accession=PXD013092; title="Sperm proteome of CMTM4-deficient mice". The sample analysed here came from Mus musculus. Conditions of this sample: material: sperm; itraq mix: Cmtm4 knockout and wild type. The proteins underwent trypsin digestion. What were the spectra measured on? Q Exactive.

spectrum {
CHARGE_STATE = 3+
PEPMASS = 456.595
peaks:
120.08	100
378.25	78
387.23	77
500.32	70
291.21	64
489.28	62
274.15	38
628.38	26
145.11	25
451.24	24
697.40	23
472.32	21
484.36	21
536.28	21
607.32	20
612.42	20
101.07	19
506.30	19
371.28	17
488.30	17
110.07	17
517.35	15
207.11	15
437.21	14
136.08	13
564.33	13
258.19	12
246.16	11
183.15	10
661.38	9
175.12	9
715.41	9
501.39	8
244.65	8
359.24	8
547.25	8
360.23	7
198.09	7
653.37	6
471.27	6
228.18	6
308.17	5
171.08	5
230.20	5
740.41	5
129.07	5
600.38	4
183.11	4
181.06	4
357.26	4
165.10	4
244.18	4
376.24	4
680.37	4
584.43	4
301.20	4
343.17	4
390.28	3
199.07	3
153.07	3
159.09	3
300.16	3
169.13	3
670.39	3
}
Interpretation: [+144.1021]-ELLQSFQSK[+144.1021]
Est. probability: 99%
Mods: an iTRAQ 4-plex tag on the N-terminus and an iTRAQ 4-plex tag on K9
Theoretical neutral mass: 1366.7700 Da
Bonds covered: 8 of 8
Neutral mass: 1366.763 Da
Residues whose order the peaks leave open: none
Identified fragments: imm. F (120.08), y2 (378.25), b2 (387.23), b3 (500.32), y1 (291.21), y3-NH3 (489.28), b1 (274.15), b4 (628.38), whole tag (145.11), b5-H2O (697.40), a3 (472.32), imm. Q (101.07), y3 (506.30), y3-H2O (488.30), a1 (246.16), b5 (715.41), y3-H2O++ (244.65), a2 (359.24), y2-H2O (360.23), y4 (653.37), y5 (740.41), a4 (600.38)